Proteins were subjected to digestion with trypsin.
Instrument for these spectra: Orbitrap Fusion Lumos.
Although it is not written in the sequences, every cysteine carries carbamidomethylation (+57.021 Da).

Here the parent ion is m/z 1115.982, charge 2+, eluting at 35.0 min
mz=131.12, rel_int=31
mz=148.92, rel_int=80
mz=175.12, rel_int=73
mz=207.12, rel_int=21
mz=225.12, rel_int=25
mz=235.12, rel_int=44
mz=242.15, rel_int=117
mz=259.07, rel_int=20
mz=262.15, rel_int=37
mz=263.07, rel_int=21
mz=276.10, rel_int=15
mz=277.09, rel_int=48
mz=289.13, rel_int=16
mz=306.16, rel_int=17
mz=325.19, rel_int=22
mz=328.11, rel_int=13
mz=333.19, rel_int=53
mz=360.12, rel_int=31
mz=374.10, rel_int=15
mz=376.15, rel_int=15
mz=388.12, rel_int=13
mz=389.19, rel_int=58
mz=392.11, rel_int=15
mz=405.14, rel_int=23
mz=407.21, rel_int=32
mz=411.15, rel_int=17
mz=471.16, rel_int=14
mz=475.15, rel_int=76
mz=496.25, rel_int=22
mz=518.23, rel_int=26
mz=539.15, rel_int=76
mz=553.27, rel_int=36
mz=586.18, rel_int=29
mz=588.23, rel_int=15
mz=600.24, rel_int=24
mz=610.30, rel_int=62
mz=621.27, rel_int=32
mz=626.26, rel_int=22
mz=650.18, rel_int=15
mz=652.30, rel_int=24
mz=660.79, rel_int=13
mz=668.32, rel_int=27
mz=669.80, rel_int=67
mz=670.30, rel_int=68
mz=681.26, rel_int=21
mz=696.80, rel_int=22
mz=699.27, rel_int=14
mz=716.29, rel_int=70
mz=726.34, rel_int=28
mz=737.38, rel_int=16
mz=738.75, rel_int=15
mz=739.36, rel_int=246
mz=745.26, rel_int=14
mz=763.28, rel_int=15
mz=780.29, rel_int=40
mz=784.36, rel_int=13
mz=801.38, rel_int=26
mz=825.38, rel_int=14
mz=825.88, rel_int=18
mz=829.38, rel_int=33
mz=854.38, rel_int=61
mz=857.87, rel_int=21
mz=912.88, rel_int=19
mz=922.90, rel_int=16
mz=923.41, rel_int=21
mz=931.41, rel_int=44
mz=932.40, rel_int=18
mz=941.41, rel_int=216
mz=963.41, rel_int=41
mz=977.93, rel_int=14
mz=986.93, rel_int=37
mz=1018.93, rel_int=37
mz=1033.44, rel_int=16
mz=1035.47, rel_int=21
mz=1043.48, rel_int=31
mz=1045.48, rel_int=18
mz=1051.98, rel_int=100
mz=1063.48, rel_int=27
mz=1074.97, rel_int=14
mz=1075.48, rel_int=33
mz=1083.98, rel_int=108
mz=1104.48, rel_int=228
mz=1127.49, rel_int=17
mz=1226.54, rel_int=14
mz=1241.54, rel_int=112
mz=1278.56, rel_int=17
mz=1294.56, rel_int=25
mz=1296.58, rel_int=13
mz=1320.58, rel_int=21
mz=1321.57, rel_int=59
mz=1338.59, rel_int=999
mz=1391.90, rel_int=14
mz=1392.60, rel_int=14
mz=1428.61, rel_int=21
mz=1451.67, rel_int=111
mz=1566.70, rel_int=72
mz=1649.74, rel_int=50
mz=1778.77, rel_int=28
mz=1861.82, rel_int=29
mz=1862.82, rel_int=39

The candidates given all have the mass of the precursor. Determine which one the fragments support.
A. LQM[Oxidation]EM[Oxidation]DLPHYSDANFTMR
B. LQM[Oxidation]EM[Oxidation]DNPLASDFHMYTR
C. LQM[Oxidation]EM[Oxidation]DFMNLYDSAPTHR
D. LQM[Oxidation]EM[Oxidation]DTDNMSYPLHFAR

(A)

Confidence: 99%
Annotated peaks:
y1: 175.12
y2: 306.16
y3: 407.21
y5: 668.32
y6: 739.36
y7: 854.38
y8: 941.41
y9: 1104.48
y10: 1241.54
y10^2+: 621.27
y11: 1338.59
y11^2+: 669.80
y12: 1451.67
y12^2+: 726.34
y13: 1566.70
b2: 242.15
b3: 389.19
b4: 518.23
b6: 780.29
b9: 1127.49
b15^2+: 912.88
b16^2+: 963.41
y2-17: 289.13
y8-18: 923.41
y11-18: 1320.58
y11-17: 1321.57
y11-18^2+: 660.79
y14-64: 1649.74
y15-64: 1778.77
b2-17: 225.12
b3-64: 325.19
b6-64: 716.29
b7-64: 829.38
b9-64: 1063.48
b10-64: 1226.54
b12-64: 1428.61
b16-64: 1861.82
p-64^2+: 1083.98
internal-PH-28: 207.12
internal-PH: 235.12
internal-M[Oxidation]E-18: 259.07
internal-M[Oxidation]D: 263.07
internal-QM[Oxidation]: 276.10
internal-M[Oxidation]E: 277.09
internal-EM[Oxidation]D-18: 374.10
internal-M[Oxidation]DL: 376.15
internal-EM[Oxidation]D: 392.11
internal-QM[Oxidation]E: 405.14
internal-M[Oxidation]EM[Oxidation]D: 539.15
internal-PHYSD: 600.24
y11^2+ isotope: 670.30
b16-64 isotope: 1862.82